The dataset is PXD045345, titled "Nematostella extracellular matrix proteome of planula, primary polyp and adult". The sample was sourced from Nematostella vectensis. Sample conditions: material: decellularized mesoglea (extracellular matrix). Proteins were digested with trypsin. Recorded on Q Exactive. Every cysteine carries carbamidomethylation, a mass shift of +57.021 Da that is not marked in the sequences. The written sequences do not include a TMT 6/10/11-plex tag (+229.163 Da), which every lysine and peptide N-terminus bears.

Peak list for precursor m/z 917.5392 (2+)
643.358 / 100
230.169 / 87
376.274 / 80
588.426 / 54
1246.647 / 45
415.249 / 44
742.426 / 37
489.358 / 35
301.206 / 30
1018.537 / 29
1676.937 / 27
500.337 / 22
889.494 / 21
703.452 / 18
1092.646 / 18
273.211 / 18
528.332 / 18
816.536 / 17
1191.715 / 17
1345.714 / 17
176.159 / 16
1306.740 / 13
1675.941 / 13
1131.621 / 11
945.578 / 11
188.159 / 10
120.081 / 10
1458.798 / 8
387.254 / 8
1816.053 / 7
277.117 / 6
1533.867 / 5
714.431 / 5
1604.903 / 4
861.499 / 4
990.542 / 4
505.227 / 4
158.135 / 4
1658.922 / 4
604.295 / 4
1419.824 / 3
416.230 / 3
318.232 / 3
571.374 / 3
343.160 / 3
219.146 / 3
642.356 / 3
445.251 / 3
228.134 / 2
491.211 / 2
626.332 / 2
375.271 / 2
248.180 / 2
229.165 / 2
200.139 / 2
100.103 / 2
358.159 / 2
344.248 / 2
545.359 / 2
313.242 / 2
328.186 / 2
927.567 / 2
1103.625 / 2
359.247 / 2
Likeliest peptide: ANIDVFELDVIK
Confidence: 99%
Alternative assignments: none close
Mods: only the fixed ones
Formula: C79[13C]8H142N16[15N]2O24
Calculated monoisotopic mass: 1833.0653 Da
Mass error: -0.8 ppm
Intensity explained: 87%
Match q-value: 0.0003
Protein's organism: Nematostella vectensis
Matched peaks: 120.081 = Imm-F | 200.139 = int NI-28 | 228.134 = int NI | 230.169 = cleaved tag | 273.211 = a(1) | 277.117 = int FE | 301.206 = b(1) | 328.186 = int IDV | 343.160 = int NID | 358.159 = int ELD | 359.247 = y(1)-17 | 376.274 = y(1) | 387.254 = a(2) | 415.249 = b(2) | 489.358 = y(2) | 491.211 = int DVFE | 500.337 = a(3) | 505.227 = int FELD | 528.332 = b(3) | 588.426 = y(3) | 626.332 = b(4)-17 | 643.358 = b(4) | 703.452 = y(4) | 714.431 = a(5) | 742.426 = b(5) | 816.536 = y(5) | 861.499 = a(6) | 889.494 = b(6) | 927.567 = y(6)-18 | 945.578 = y(6) | 990.542 = a(7) | 1018.537 = b(7) | 1092.646 = y(7) | 1103.625 = a(8) | 1131.621 = b(8) | 1191.715 = y(8) | 1246.647 = b(9) | 1306.740 = y(9) | 1345.714 = b(10) | 1419.824 = y(10) | 1458.798 = b(11) | 1533.867 = y(11)